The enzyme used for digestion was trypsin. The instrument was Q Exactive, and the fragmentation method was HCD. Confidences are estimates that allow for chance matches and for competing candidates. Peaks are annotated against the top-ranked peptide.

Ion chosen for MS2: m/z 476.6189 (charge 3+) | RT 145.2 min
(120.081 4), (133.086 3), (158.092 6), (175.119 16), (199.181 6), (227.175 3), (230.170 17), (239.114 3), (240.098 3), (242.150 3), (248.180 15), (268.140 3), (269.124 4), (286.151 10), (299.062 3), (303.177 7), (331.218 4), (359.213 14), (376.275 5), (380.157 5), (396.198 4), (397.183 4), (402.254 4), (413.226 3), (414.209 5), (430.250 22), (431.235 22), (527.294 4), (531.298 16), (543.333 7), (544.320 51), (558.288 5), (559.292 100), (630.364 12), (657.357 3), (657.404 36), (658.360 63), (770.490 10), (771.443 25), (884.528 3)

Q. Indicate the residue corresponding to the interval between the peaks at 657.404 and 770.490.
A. The separation is 113.086, consistent with leucine or isoleucine (L/I) at residue mass 113.084.

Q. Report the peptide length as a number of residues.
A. 10 residues long.

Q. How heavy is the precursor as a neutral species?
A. 1426.835 Da, i.e. (m/z − 1.00728) × 3.

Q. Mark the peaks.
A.
y1 +R: 175.119
y2 +Q: 303.177
y3 +Q: 431.235
y4 +L: 544.320
y5 +L: 657.404
y6 +L: 770.490
b1 +(tmt)-E: 359.213
b2 +A: 430.250
b3 +E: 559.292
b4 +V: 658.360
b5 +L: 771.443
b6 +L: 884.528
y1-NH3: 158.092
y2-NH3: 286.151
y3-H2O: 413.226
y3-NH3: 414.209
y4-NH3: 527.294
a1: 331.218
a2: 402.254
a3: 531.298
a4: 630.364
LL-CO internal: 199.181
LL internal: 227.175
LQ internal: 242.150
tag ion: 230.170

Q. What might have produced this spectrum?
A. (tmt)-EAEVLLLQQR
Conf.: 0.99

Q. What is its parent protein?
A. Periplakin (PPL, O60437), residues 1028 to 1037.